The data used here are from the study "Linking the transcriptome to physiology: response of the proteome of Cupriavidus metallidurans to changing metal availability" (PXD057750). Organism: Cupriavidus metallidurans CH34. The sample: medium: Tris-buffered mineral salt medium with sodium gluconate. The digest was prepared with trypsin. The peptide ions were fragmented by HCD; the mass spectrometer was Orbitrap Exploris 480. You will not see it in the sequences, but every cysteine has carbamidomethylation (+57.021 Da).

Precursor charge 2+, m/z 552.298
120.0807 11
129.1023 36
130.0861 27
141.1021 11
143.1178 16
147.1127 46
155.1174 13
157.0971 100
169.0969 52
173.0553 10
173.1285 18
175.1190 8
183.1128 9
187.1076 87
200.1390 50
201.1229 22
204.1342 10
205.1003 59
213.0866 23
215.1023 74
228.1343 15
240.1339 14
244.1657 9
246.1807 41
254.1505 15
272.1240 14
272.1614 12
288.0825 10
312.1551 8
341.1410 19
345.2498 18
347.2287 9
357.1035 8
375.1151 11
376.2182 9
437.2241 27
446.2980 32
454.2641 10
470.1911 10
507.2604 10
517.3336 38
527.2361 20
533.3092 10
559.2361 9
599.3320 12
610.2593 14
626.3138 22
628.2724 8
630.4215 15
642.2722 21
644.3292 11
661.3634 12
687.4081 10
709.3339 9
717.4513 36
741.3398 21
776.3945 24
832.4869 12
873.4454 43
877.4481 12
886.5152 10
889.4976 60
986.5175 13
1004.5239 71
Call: VDGDSLATVVK (90%)
Molecular formula: C47H82N12O18; Theoretical neutral mass: 1102.5870 Da; Matched intensity: 49%; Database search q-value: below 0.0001; Taxon: Cupriavidus metallidurans; Residues whose order the peaks leave open: none
What each peak is: 129.1023 -> y1-H2O; 130.0861 -> y1-NH3; 147.1127 -> y1; 173.0553 -> int(DG); 173.1285 -> int(SL-CO); 183.1128 -> int(SL-H2O); 187.1076 -> a2; 201.1229 -> int(SL); 215.1023 -> b2; 246.1807 -> y2; 254.1505 -> int(SLA-H2O); 272.1240 -> b3; 272.1614 -> int(SLA); 288.0825 -> int(DGD); 345.2498 -> y3; 375.1151 -> int(DGDS); 446.2980 -> y4; 517.3336 -> y5; 630.4215 -> y6; 717.4513 -> y7; 741.3398 -> b8-H2O; 889.4976 -> y9; 986.5175 -> y10-H2O; 1004.5239 -> y10
Apparently also in the isolation window: TMPDQWTVK (2+), giving 347.2287 -> y3; 533.3092 -> y4; 661.3634 -> y5; 776.3945 -> y6; 873.4454 -> y7